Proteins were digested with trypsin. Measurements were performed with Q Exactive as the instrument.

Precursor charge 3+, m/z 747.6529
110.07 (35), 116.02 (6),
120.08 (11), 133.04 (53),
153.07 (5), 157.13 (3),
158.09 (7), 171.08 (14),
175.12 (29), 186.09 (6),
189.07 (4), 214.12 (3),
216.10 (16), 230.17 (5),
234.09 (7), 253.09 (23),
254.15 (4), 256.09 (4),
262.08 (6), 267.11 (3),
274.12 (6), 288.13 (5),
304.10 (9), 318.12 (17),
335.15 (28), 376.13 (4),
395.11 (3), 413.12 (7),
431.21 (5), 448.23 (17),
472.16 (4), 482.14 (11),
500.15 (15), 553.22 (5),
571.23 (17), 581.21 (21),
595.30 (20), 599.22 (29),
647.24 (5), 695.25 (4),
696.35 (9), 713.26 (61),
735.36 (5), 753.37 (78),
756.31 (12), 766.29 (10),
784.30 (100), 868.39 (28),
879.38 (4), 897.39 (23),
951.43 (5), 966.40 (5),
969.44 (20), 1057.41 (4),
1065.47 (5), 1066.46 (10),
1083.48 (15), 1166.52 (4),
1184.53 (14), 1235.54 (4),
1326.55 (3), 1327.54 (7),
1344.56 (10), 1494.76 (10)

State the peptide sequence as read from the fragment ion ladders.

The precursor ion (m/z 747.6529, charge 3+) has a neutral mass of 2239.937 Da.

The y series goes from the C-terminus, and its starting value is water plus a proton (19.018):
y1 175.12: +156.10 = R
y2 335.15: +160.03 = C(+57.02)
y3 448.23: +113.08 = L/I
y4 595.30: +147.07 = F
y5 696.35: +101.05 = T
y6 753.37: +57.02 = G
y7 868.39: +115.02 = D
y8 969.44: +101.05 = T
y9 1083.48: +114.04 = N
y10 1184.53: +101.05 = T
y11 1344.56: +160.03 = C(+57.02)
MH+ exceeds the last y ion by 896.38, corresponding to a gap of unknown composition

From the N-terminus, the b series, with one proton (1.007) as its origin:
b2 253.09: +252.08 = a mass that would fit D + H
b3 413.12: +160.03 = C(+57.02)
b4 500.15: +87.03 = S
b5 599.22: +99.07 = V
b6 713.26: +114.04 = N
b7 784.30: +71.04 = A
b8 897.39: +113.09 = L/I
b9 1057.41: +160.02 = C(+57.02)

The steps fix [252.08 Da]C[+57.0215]SVNALC[+57.0215]TNTDGTFLC[+57.0215]R, where a mass stands for residues that they leave open. Mass does not tell L from I, so L stands for either.

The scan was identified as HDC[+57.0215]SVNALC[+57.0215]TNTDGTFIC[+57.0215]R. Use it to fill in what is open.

252.08 = HD (calculated 252.086)
The whole peptide comes to 2239.941 Da, against 2239.937 measured.

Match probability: 0.99
Fragment ions: 110.07 [imm. H]; 120.08 [imm. F]; 133.04 [imm. C(cam)]; 158.09 [y1-NH3+]; 175.12 [y1+]; 186.09 [internal NA]; 214.12 [internal VN]; 216.10 [internal TN]; 234.09 [internal C[+57.0215]T-CO]; 253.09 [b2+]; 262.08 [internal C[+57.0215]T]; 274.12 [internal LC[+57.0215]]; 318.12 [y2-NH3+]; 335.15 [y2+]; 376.13 [internal C[+57.0215]TN]; 395.11 [b3-H2O+]; 413.12 [b3+]; 431.21 [y3-NH3+]; 448.23 [y3+]; 472.16 [a4+]; 482.14 [b4-H2O+]; 500.15 [b4+]; 571.23 [b10-NH3++]; 581.21 [b5-H2O+]; 595.30 [y4+]; 599.22 [b5+]; 695.25 [b6-H2O+]; 696.35 [y5+]; 713.26 [b6+]; 735.36 [y6-H2O+]; 753.37 [y6+]; 756.31 [a7+]; 766.29 [b7-H2O+]; 784.30 [b7+]; 868.39 [y7+]; 879.38 [b8-H2O+]; 897.39 [b8+]; 951.43 [y8-H2O+]; 969.44 [y8+]; 1057.41 [b9+]; 1065.47 [y9-H2O+]; 1066.46 [y9-NH3+]; 1083.48 [y9+]; 1166.52 [y10-H2O+]; 1184.53 [y10+]; 1326.55 [y11-H2O+]; 1327.54 [y11-NH3+]; 1344.56 [y11+]